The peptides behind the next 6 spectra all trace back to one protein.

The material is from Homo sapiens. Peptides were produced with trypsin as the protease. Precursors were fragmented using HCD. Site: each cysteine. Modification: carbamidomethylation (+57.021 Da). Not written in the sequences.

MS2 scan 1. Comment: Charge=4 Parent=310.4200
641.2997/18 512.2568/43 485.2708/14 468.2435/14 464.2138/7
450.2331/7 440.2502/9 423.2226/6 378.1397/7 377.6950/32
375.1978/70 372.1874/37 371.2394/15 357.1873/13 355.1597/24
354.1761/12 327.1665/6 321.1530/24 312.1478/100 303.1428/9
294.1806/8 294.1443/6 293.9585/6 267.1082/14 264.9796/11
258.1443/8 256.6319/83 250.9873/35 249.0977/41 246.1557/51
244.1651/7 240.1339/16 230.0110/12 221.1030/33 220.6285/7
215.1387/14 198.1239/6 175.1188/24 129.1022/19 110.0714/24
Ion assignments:
y(5)-H2O++: 312.1478
y(4)++: 256.6319
y(3)+: 375.1978
y(2)+: 246.1557
y(4)+: 512.2568
int(EH-H2O): 249.0977
b(3)+: 372.1874
y(6)++: 377.6950
Imm-H: 110.0714
y(1)+: 175.1188
y(5)++: 321.1530
b(3)-NH3+: 355.1597
y(5)+: 641.2997
b(2)-H2O+: 240.1339
b(4)+: 485.2708
b(4)-NH3+: 468.2435
int(EH): 267.1082
y(3)-H2O+: 357.1873
b(3)-H2O+: 354.1761
b(2)+: 258.1443
Interpretation: KENLLEHEAR (90%)

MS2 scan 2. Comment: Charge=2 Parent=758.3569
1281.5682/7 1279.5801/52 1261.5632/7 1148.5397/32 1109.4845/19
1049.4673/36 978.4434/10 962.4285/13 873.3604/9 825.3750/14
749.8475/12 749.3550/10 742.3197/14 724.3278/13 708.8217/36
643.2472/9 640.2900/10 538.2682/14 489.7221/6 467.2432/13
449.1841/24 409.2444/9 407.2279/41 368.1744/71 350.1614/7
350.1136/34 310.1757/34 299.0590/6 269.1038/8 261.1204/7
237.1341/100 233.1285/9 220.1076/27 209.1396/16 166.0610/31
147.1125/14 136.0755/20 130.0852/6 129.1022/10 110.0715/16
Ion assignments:
b(2)+: 237.1341
b(3)+: 368.1744
y(11)+: 1279.5801
y(3)+: 407.2279
y(12)++: 708.8217
y(9)+: 1049.4673
y(2)+: 310.1757
y(10)+: 1148.5397
Imm-Y: 136.0755
b(10)+: 1109.4845
Imm-H: 110.0715
a(2)+: 209.1396
y(1)+: 147.1125
y(4)+: 538.2682
y(7)+: 825.3750
y(6)+: 724.3278
b(4)+: 467.2432
y(8)+: 962.4285
precursor-NH3++: 749.8475
b(9)+: 978.4434
y(1)-H2O+: 129.1022
precursor-H2O++: 749.3550
y(11)++: 640.2900
int(PY-CO): 233.1285
int(HM): 269.1038
b(3)-H2O+: 350.1614
int(PY): 261.1204
y(11)-H2O+: 1261.5632
b(9)++: 489.7221
y(1)-NH3+: 130.0852
Interpretation: VHMVSHTGEMPYK (99%)

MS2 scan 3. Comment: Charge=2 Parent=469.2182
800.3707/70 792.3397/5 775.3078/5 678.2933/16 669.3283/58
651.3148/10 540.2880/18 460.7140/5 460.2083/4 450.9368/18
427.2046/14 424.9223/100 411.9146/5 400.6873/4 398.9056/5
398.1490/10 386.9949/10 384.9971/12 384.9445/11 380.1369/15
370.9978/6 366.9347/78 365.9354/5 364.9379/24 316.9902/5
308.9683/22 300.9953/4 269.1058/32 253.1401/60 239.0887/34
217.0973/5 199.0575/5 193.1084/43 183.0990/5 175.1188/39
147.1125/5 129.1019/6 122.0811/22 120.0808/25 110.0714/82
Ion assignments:
Imm-H: 110.0714
y(6)+: 800.3707
y(5)+: 669.3283
y(1)+: 175.1188
b(2)+: 269.1058
y(4)+: 540.2880
b(3)-H2O+: 380.1369
y(3)+: 427.2046
y(5)-H2O+: 651.3148
b(3)+: 398.1490
y(6)++: 400.6873
precursor-H2O++: 460.2083
Interpretation: HMEIHDR (99%)

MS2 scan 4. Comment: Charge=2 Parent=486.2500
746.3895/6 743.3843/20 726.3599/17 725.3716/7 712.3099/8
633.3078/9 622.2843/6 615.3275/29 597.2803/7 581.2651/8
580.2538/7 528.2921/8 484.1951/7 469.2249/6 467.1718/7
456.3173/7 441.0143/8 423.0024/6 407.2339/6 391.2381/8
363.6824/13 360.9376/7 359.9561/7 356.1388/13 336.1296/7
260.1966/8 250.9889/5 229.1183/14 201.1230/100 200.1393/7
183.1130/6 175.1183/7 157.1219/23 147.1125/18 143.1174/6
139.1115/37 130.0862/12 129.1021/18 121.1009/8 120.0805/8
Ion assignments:
a(2)+: 201.1230
y(5)+: 615.3275
y(6)+: 743.3843
y(1)+: 147.1125
y(1)-H2O+: 129.1021
y(6)-NH3+: 726.3599
b(2)+: 229.1183
int(SHM): 356.1388
y(6)-NH3++: 363.6824
y(1)-NH3+: 130.0862
b(6)+: 712.3099
y(2)+: 260.1966
y(3)+: 391.2381
y(4)+: 528.2921
b(5)+: 581.2651
int(QSHM): 484.1951
y(6)-H2O+: 725.3716
int(SHMI): 469.2249
Interpretation: DLQSHMIK (99%)

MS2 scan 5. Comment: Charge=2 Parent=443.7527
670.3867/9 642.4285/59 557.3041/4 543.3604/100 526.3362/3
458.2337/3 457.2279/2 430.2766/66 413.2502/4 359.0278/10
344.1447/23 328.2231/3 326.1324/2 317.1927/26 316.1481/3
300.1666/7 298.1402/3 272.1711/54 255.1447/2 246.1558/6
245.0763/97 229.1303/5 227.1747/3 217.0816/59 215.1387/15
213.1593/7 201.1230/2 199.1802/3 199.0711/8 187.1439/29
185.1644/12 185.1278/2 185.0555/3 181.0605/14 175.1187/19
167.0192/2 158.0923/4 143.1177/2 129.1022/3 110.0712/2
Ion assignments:
y(5)+: 543.3604
b(2)+: 245.0763
y(4)+: 430.2766
a(2)+: 217.0816
y(6)+: 642.4285
y(3)+: 317.1927
b(3)+: 344.1447
y(1)+: 175.1187
int(VL-CO): 185.1644
int(VL): 213.1593
y(3)-NH3+: 300.1666
y(2)+: 246.1558
y(2)-NH3+: 229.1303
y(1)-NH3+: 158.0923
y(4)-NH3+: 413.2502
int(LL): 227.1747
a(3)+: 316.1481
int(LL-CO): 199.1802
y(5)-NH3+: 526.3362
b(3)-H2O+: 326.1324
b(4)+: 457.2279
int(LA): 185.1278
Interpretation: DQ[Deamidated]VLLAAR (99%)

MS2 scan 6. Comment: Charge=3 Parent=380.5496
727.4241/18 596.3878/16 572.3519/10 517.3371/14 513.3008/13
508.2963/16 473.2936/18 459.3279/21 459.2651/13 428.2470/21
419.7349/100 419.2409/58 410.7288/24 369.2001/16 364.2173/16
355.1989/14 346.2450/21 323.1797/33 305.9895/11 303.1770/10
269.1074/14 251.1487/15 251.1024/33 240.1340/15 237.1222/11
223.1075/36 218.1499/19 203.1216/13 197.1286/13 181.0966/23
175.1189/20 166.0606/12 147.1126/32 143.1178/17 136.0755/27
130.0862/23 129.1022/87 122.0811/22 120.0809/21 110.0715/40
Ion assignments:
y(7)-NH3++: 419.7349
y(1)-H2O+: 129.1022
Imm-H: 110.0715
y(1)+: 147.1126
y(1)-NH3+: 130.0862
y(3)+: 346.2450
y(7)++: 428.2470
y(4)+: 459.3279
y(2)+: 218.1499
y(6)+: 727.4241
y(6)++: 364.2173
y(5)+: 596.3878
y(9)++: 513.3008
Interpretation: NGLQMHIKAK (99%)

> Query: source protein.
Zinc finger and BTB domain-containing protein 48 (ZBTB48, P10074).

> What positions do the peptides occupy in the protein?
DQVLLAAR (93-100), KENLLEHEAR (331-340), VHMVSHTGEMPYK (367-379), DLQSHMIK (392-399), NGLQMHIKAK (449-458), HMEIHDR (596-602).

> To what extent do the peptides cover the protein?
56 of 688 residues covered (8%).